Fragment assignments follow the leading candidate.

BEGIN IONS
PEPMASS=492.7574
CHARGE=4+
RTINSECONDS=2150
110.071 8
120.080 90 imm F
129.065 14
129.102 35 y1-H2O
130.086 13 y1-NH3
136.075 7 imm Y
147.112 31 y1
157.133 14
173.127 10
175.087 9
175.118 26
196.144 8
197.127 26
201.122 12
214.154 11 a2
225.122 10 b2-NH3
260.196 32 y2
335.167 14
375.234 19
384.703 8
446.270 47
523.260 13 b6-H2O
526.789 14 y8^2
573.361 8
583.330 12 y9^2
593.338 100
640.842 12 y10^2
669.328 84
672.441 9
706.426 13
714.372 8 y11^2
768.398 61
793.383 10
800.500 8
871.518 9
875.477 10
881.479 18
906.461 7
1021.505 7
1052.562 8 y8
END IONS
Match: QLGAGNFDITKYREDIK
ID confidence: fairly high
Mods: none
Theoretical neutral mass: 1967.0112 Da
Cleavages seen: 6 of 16
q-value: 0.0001
Precursor neutral mass: 1967.000 Da
Stretches of unproven order: Q1-N6, T10-D15
Looks chimeric with: TQRPADVIFATVR, charge 3, m/z 491.94; its peaks: 175.118 [y1], 375.234 [y3], 446.270 [y4], 593.338 [y5], 669.328 [b6], 768.398 [b7], 881.479 [b8]

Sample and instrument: The peptides result from digestion with trypsin. Which instrument and fragmentation? Orbitrap Exploris 480 and HCD.